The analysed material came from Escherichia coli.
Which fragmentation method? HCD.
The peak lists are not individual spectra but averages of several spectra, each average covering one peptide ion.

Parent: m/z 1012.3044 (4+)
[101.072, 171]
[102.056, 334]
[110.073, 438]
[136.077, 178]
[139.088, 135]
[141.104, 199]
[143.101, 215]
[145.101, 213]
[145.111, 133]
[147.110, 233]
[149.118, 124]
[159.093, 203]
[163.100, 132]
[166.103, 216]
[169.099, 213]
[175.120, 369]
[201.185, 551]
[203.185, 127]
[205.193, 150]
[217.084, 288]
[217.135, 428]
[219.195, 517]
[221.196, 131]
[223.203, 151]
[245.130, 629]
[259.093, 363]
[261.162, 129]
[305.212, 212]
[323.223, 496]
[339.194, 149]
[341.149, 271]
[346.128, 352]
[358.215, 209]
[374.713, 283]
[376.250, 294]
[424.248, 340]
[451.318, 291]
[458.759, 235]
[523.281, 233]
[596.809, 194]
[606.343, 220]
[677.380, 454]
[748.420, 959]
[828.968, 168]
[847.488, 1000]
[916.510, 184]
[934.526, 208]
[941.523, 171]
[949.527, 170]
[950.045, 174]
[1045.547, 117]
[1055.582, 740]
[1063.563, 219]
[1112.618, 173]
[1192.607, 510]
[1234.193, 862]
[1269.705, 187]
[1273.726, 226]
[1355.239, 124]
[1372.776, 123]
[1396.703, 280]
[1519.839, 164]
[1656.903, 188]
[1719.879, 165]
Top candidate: (itraq8)-ATEAAVSK(itraq8)EFGLAPFLPDQIHFVHSQELLSR (60%)
What each peak is: Imm-Q 101.072; Imm-E 102.056; Imm-H 110.073; y(1) 175.120; intact tag 305.212; PDQ internal 341.149; y(3)-NH3 358.215; b(1) 376.250; b(3) 606.343; b(4) 677.380; b(5) 748.420; b(6) 847.488; b(7)-H2O 916.510; b(7) 934.526